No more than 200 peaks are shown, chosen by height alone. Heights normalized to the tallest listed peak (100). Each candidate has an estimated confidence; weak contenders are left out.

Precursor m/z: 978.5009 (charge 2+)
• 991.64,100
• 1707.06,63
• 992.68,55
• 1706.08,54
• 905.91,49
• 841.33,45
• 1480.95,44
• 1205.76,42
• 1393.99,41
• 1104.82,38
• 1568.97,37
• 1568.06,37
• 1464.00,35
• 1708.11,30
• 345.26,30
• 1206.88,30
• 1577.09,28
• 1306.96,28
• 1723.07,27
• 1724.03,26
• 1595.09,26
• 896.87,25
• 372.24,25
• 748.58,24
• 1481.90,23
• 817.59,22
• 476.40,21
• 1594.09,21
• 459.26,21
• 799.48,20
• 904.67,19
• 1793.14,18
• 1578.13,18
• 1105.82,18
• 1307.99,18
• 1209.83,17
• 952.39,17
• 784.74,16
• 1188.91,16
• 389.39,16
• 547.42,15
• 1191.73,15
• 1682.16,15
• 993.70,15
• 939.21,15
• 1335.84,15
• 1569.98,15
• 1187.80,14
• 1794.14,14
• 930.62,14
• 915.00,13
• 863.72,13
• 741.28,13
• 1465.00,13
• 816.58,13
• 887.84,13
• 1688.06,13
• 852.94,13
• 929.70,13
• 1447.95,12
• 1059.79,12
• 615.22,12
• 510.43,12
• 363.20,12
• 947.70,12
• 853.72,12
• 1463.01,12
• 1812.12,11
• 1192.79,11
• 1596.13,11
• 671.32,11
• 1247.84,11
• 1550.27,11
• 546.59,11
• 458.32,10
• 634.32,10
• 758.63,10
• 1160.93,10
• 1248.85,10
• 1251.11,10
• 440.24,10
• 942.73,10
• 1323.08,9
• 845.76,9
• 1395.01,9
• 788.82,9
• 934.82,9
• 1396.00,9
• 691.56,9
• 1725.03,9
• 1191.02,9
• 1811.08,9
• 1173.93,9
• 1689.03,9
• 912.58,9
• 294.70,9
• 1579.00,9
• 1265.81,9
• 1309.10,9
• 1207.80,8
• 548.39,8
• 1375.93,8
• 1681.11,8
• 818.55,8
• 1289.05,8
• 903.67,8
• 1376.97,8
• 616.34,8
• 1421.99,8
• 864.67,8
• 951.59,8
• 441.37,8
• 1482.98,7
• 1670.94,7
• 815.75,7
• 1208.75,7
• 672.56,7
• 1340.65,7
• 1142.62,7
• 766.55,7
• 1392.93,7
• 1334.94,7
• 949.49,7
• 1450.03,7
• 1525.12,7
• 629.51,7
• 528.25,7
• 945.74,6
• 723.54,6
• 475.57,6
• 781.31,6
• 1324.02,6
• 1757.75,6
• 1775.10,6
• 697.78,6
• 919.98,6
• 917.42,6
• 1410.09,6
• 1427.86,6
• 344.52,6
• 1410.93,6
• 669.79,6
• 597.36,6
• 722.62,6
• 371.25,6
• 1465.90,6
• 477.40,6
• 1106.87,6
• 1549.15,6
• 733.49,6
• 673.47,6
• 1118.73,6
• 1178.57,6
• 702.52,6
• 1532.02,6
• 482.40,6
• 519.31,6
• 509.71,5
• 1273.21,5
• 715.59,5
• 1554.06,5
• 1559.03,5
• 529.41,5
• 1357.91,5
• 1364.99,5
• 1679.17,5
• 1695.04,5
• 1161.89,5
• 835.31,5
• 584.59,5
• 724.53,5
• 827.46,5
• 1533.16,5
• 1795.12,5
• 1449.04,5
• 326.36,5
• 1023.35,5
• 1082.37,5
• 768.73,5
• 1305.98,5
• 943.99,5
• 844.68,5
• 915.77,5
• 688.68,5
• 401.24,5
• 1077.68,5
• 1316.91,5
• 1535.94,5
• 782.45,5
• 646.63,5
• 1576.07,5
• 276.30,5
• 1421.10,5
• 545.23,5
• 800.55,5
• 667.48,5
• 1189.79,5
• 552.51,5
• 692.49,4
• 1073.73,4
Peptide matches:
1. QFLSSSTTISRGGSALESK | 0.99
PTMs: none
Elemental formula: C82H138N24O31
Error: -4.5 ppm
Explained intensity: 46%
Bonds covered: 14 of 18
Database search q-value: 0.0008
Order not fixed by the main ion series: Q1-F2, G13-S14, A15-L16, S18-K19
Fragment ions:
  991.64 y10
  1707.06 b17-NH3 isotope
  992.68 y10 isotope
  1706.08 b17-NH3
  905.91 b18++ or y18-H2O++
  841.33 y17++
  1480.95 y15
  1205.76 y12
  1393.99 y14
  1104.82 y11
  1568.97 y16 isotope
  1568.06 y16
  1464.00 b15-NH3 or y15-NH3
  1206.88 y12 isotope
  1306.96 y13
  1723.07 b17
  1724.03 b17 isotope
  1595.09 b16 isotope
  748.58 y8
  1481.90 y15 isotope
  476.40 b4 or y4
  1594.09 b16
  904.67 y9
  1793.14 b18-NH3
  1105.82 y11 isotope
  1307.99 y13 isotope
  784.74 y16++
  389.39 b3
  547.42 y5
  1187.80 y12-H2O
  1794.14 b18-NH3 isotope
  741.28 y15++ or b15++
  947.70 b9-H2O
  1463.01 b15-H2O or y15-H2O
  1812.12 y18-NH3 isotope
  1247.84 b12-H2O
  1395.01 y14 isotope
  691.56 y7
  1811.08 y18-NH3
  1265.81 b12
  1375.93 y14-H2O
  1681.11 y17
  1392.93 b14-NH3
  723.54 a7
  733.49 b7-H2O
  1695.04 a17
  1576.07 b16-H2O
  276.30 b2
  692.49 y7 isotope

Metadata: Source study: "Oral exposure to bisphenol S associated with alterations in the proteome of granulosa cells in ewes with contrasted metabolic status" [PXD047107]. This sample is of Ovis aries origin. The study examines how chronic oral bisphenol S exposure (0 or 50 µg/kg/day) affects the granulosa cell proteome of ewes on restricted or well-fed diets, in a 2x2 design with 4 pooled biological replicates per group. Proteins were digested with trypsin. MS instrument: LTQ Orbitrap Velos. Low-resolution MS/MS; allow 0.5 m/z on fragment masses.